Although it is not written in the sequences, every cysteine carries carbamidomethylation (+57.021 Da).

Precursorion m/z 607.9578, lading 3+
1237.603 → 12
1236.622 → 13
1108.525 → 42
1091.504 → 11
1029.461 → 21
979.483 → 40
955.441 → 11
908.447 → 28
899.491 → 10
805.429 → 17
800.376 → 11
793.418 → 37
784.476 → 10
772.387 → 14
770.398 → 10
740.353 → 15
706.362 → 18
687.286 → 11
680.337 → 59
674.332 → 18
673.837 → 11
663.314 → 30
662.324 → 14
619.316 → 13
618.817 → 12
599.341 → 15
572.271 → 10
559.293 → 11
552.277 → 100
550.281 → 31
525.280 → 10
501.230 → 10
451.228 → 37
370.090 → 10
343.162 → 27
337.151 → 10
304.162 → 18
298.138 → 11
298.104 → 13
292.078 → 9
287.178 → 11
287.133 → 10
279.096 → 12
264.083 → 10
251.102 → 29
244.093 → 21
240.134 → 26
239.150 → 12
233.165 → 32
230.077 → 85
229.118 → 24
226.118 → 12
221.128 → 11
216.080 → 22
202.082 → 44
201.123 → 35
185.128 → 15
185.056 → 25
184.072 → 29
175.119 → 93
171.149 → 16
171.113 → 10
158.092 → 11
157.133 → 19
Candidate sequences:
1. NDIDQKEADLQTFER - 99%
PTMs: none
Formula: C76H120N22O30
Calculated monoisotopic mass: 1820.8541 Da
Protein match: DUF2326 domain-containing protein (SPO1235, Q5LU23)
Protein positions: 203-217
Order not shown by the fragments: N1-D2, D4-Q5
Fragment matches:
1237.603 → 12 [none]
1236.622 → 13 [y10]
1108.525 → 42 [y9]
1091.504 → 11 [y9-NH3]
1029.461 → 21 [none]
979.483 → 40 [y8]
955.441 → 11 [none]
908.447 → 28 [y7]
899.491 → 10 [none]
805.429 → 17 [none]
800.376 → 11 [none]
793.418 → 37 [y6]
784.476 → 10 [none]
772.387 → 14 [none]
770.398 → 10 [none]
740.353 → 15 [y12++]
706.362 → 18 [none]
687.286 → 11 [none]
680.337 → 59 [y5]
674.332 → 18 [y11-NH3++]
673.837 → 11 [y11-H2O++]
663.314 → 30 [y5-NH3]
662.324 → 14 [y5-H2O]
619.316 → 13 [y10++ isotope]
618.817 → 12 [y10++]
599.341 → 15 [none]
572.271 → 10 [none]
559.293 → 11 [none]
552.277 → 100 [y4]
550.281 → 31 [none]
525.280 → 10 [none]
501.230 → 10 [internal DQKE]
451.228 → 37 [y3]
370.090 → 10 [none]
343.162 → 27 [b3]
337.151 → 10 [none]
304.162 → 18 [y2]
298.138 → 11 [none]
298.104 → 13 [none]
292.078 → 9 [none]
287.178 → 11 [none]
287.133 → 10 [y2-NH3]
279.096 → 12 [none]
264.083 → 10 [none]
251.102 → 29 [none]
244.093 → 21 [internal DQ]
240.134 → 26 [none]
239.150 → 12 [none]
233.165 → 32 [none]
230.077 → 85 [b2]
229.118 → 24 [internal DI]
226.118 → 12 [y3++]
221.128 → 11 [none]
216.080 → 22 [none]
202.082 → 44 [a2]
201.123 → 35 [internal DI-CO]
185.128 → 15 [none]
185.056 → 25 [none]
184.072 → 29 [none]
175.119 → 93 [y1]
171.149 → 16 [none]
171.113 → 10 [none]
158.092 → 11 [y1-NH3]
157.133 → 19 [none]

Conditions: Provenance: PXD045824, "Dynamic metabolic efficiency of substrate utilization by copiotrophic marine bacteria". The study covers Alteromonas macleodii and Ruegeria pomeroyi DSS-3. Experimental condition: strain: DSS-3; material: cells; medium: glucose + acetate. Digest: trypsin. Measured on Orbitrap Fusion.